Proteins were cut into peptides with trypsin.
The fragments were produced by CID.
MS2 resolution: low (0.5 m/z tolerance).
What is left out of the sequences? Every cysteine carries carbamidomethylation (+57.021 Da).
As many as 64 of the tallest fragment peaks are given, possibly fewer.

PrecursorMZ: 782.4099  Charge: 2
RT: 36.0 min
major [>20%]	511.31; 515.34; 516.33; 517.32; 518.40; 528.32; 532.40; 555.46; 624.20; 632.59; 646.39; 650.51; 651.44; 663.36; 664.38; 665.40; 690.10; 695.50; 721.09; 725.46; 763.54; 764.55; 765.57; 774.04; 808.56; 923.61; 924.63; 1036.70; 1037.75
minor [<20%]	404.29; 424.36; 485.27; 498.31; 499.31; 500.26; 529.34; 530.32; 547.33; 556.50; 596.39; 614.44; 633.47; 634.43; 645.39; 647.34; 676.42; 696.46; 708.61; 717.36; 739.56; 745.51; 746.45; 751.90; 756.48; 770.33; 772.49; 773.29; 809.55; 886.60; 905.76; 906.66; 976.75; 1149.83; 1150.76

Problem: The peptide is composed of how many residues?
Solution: Number of residues: 13.

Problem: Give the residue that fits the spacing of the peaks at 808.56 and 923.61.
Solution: Measured gap 115.05 versus residue mass 115.03: a match to aspartate (D).

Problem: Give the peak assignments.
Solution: y(3)+ at 404.29, y(4)+ at 532.40, y(5)+ at 695.50, y(6)+ at 808.56, y(7)+ at 923.61, y(8)+ at 1036.70, y(9)+ at 1149.83, y(10)++ at 632.59, y(11)++ at 690.10, y(12)++ at 725.46, b(5)+ at 528.32, b(7)+ at 756.48, y(4)-NH3+ at 515.34, b(5)-NH3+ at 511.31, a(5)+ at 500.26, b(5)+ 13C at 529.34, y(5)+ 13C at 696.46, y(6)+ 13C at 809.55, y(7)+ 13C at 924.63, y(8)+ 13C at 1037.75, y(9)+ 13C at 1150.76

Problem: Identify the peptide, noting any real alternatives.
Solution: NADNLIDLYKQTR
P(correct): 0.99